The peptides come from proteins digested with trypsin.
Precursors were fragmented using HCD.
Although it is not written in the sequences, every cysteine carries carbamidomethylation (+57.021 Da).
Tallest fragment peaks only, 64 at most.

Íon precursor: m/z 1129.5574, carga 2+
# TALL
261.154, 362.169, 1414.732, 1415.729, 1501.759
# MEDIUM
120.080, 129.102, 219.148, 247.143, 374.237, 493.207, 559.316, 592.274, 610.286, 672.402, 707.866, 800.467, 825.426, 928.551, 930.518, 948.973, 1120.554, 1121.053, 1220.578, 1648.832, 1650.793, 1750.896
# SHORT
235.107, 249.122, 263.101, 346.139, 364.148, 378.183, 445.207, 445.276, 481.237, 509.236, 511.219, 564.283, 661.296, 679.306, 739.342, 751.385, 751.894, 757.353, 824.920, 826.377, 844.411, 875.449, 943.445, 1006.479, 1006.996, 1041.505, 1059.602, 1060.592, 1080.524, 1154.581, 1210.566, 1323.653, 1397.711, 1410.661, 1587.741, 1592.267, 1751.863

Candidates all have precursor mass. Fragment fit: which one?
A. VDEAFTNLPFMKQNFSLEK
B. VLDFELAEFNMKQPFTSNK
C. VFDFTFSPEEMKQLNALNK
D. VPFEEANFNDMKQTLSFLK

C - VFDFTFSPEEMKQLNALNK.

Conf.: 99%
Ions assigned:
* 1415.729 = y12 isotope
* 1414.732 = y12
* 362.169 = b3
* 1501.759 = y13
* 261.154 = y2
* 120.080 = immonium F
* 1648.832 = y14
* 1121.053 = precursor-NH3 2+
* 610.286 = b5
* 592.274 = b5-H2O
* 672.402 = y6
* 219.148 = a2
* 559.316 = y5
* 928.551 = y8
* 948.973 = y16 2+
* 800.467 = y7
* 825.426 = y14 2+ isotope
* 374.237 = y3
* 129.102 = y1-H2O
* 707.866 = y12 2+
* 247.143 = b2
* 1120.554 = precursor-H2O 2+
* 1059.602 = y9
* 364.148 = int. DFT
* 445.276 = y4
* 1006.479 = y17 2+
* 263.101 = int. FD
* 509.236 = b4
* 346.139 = int. DFT-H2O
* 826.377 = b7-H2O
* 511.219 = int. FDFT
* 757.353 = b6
* 875.449 = y15 2+
* 1397.711 = y12-NH3
* 739.342 = b6-H2O
* 751.385 = y13 2+
* 249.122 = int. FT
* 235.107 = int. FS
* 824.920 = y14 2+